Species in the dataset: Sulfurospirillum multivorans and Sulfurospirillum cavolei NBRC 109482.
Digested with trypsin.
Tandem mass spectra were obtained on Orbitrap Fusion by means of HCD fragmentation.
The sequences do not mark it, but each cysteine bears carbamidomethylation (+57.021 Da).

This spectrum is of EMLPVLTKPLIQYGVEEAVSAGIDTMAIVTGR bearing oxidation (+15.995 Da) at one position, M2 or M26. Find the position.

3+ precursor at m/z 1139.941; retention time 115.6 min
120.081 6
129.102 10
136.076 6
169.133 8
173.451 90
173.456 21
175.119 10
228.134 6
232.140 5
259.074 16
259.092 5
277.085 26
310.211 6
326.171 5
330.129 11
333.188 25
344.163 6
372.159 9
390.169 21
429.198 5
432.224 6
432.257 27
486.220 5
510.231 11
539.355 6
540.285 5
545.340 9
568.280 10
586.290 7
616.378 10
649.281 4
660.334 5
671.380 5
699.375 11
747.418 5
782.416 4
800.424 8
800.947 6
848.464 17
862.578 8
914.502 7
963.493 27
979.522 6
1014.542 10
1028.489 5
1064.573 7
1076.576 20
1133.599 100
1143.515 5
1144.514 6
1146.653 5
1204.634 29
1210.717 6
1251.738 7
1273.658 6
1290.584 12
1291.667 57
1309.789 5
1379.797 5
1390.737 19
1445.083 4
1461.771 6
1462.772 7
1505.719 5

The modification lies on M2, hence EM[Oxidation]LPVLTKPLIQYGVEEAVSAGIDTMAIVTGR. Checked against y11 at 1133.599, y12 at 1204.634 and y13 at 1291.667: M2 fits, no fit for M26.

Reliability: secure
Peak labels: 175.119 is y1 | 232.140 is y2 | 333.188 is y3 | 432.257 is y4 | 545.340 is y5 | 616.378 is y6 | 747.418 is y7 | 848.464 is y8 | 963.493 is y9 | 1076.576 is y10 | 1133.599 is y11 | 1204.634 is y12 | 1291.667 is y13 | 1390.737 is y14 | 1461.771 is y15 | 277.085 is b2 | 390.169 is b3 | 586.290 is b5 | 699.375 is b6 | 800.424 is b7 | 1251.738 is b11 | 1379.797 is b12 | 914.502 is b16^2 | 1014.542 is b18^2 | 1273.658 is y13-18 | 259.074 is b2-18 | 326.171 is b3-64 | 372.159 is b3-18 | 568.280 is b5-18 | 782.416 is b7-18 | 671.380 is a6 | 259.092 is internal EE | 310.211 is internal LPV | 330.129 is internal EEA | 429.198 is internal VEEA | 539.355 is internal PVLTK | 136.076 is Imm-Y | 1462.772 is y15 M+1